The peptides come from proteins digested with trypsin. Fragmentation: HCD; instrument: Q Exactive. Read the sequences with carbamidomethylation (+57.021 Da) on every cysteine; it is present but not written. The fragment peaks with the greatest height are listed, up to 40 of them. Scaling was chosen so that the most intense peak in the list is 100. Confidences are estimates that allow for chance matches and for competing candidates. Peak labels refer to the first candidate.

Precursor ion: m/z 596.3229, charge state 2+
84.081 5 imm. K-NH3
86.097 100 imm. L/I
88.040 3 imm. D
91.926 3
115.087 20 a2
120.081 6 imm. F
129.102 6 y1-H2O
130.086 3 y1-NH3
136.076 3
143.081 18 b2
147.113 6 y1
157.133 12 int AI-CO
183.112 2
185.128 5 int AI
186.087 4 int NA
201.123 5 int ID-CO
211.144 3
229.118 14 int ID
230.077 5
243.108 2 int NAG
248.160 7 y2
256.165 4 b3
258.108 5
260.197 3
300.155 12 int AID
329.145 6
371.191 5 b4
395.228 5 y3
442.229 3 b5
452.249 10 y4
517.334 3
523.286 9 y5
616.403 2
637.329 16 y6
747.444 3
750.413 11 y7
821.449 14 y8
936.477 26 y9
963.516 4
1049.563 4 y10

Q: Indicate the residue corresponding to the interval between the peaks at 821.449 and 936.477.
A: The spacing comes out at 115.028. That corresponds to aspartate (D), residue mass 115.027.

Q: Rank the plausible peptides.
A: AAIDAINAGFTK, high, 99%